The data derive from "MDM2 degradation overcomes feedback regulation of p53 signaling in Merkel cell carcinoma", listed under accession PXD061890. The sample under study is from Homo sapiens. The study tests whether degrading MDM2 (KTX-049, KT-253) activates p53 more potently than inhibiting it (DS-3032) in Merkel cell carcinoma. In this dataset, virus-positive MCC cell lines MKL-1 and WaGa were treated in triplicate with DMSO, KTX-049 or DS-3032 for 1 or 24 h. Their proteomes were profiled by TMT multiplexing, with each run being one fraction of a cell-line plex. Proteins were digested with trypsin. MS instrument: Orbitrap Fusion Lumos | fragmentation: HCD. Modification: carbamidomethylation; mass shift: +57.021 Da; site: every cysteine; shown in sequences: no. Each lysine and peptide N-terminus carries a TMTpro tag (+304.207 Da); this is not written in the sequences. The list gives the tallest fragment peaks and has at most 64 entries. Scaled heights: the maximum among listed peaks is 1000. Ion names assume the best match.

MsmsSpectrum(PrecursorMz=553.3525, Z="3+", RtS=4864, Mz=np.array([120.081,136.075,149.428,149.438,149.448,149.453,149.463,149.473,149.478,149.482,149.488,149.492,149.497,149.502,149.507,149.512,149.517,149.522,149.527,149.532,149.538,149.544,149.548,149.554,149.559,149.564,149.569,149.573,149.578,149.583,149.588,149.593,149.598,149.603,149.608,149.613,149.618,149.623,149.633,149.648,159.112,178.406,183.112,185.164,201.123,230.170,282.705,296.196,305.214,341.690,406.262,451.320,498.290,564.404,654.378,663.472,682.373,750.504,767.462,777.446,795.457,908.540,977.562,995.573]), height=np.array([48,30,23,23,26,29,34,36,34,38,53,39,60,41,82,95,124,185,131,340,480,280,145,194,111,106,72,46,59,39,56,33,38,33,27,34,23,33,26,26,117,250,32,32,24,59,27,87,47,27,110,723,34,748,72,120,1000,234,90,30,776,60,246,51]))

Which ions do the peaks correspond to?
451.320 (y1) | 564.404 (y2) | 282.705 (y2++) | 663.472 (y3) | 750.504 (y4) | 406.262 (b1) | 682.373 (b3) | 795.457 (b4) | 908.540 (b5) | 995.573 (b6) | 777.446 (b4-H2O) | 977.562 (b6-H2O) | 654.378 (a3) | 767.462 (a4) | 183.112 (int(IS-H2O)) | 201.123 (int(IS)) | 120.081 (Imm-F) | 305.214 (whole tag)

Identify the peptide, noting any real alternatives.
* TFELISVIK, 99%